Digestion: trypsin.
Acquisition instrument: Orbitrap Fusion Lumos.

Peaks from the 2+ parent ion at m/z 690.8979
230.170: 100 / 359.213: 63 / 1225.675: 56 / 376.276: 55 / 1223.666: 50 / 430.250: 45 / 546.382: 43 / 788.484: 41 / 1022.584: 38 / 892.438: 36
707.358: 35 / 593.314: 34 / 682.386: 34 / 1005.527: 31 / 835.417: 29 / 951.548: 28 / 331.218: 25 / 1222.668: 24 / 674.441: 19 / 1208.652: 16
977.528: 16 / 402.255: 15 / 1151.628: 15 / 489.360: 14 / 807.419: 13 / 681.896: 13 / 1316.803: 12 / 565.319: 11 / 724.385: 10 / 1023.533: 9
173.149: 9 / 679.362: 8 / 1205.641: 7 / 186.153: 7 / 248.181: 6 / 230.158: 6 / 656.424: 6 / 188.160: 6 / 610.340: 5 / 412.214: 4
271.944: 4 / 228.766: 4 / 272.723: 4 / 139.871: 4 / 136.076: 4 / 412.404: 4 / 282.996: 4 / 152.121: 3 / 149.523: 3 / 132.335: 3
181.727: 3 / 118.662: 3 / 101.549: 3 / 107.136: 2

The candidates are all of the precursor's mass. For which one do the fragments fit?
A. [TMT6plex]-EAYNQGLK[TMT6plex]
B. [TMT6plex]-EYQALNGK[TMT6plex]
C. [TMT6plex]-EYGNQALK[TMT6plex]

Choose A, [TMT6plex]-EAYNQGLK[TMT6plex]. Tally of matched b and y ions: 14 for A, 4 for B and 6 for C.

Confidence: firm
Assigned peaks: 376.276 y1, 489.360 y2, 546.382 y3, 674.441 y4, 788.484 y5, 951.548 y6, 1022.584 y7, 359.213 b1, 430.250 b2, 593.314 b3, 707.358 b4, 835.417 b5, 892.438 b6, 1005.527 b7, 331.218 a1, 402.255 a2, 565.319 a3, 679.362 a4, 807.419 a5, 977.528 a7, 681.896 parent-H2O++, 682.386 parent-NH3++, 136.076 imm Y, 230.170 cleaved tag